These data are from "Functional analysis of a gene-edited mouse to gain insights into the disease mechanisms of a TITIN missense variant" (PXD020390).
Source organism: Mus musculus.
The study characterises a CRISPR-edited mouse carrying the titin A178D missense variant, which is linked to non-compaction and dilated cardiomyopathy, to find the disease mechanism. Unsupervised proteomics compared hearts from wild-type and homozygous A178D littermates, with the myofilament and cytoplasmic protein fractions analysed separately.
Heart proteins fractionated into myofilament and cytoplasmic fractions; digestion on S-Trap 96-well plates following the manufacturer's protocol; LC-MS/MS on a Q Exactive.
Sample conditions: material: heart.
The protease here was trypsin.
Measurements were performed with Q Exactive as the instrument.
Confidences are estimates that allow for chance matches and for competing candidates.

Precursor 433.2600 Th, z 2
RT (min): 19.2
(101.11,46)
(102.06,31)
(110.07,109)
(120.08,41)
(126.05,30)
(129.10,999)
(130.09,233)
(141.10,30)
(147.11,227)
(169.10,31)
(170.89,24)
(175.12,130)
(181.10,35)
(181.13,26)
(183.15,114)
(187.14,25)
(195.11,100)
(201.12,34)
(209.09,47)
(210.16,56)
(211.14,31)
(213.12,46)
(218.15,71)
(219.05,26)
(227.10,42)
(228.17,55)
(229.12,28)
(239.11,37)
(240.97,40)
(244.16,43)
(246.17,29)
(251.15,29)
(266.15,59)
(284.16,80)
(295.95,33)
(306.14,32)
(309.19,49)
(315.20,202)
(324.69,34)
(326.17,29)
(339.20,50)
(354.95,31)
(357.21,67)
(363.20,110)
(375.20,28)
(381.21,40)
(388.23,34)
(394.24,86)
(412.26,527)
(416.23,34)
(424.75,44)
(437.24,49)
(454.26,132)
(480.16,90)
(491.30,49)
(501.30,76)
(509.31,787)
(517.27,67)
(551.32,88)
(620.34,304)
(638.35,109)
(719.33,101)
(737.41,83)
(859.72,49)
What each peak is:
- y1, 147.11
- y2, 218.15
- y3, 315.20
- y4, 412.26
- y5, 509.31
- y6, 638.35
- y7, 737.41
- b2, 228.17
- b3, 357.21
- b4, 454.26
- b5, 551.32
- b6²⁺, 324.69
- y1-H2O, 129.10
- y1-NH3, 130.09
- y2-NH3, 201.12
- y4-H2O, 394.24
- y6-H2O, 620.34
- b2-H2O, 210.16
- b2-NH3, 211.14
- b3-H2O, 339.20
- b4-NH3, 437.24
- a1, 101.11
- parent-NH3²⁺, 424.75
- int PA-CO, 141.10
- int PA, 169.10
- int PP, 195.11
- int EP-H2O, 209.09
- int EP, 227.10
- int VE, 229.12
- int PPA, 266.15
- int VEP, 326.17
- int PPPA, 363.20
- immonium E, 102.06
Candidate sequences: {"KVEPPPAK": "99%"}
Mods: none | Chemical formula: C40H68N10O11 | Monoisotopic mass: 864.5069 Da | Error: -1.7 ppm | Matched intensity: 75% | Observed mass: 864.505 Da | Order taken from the database: none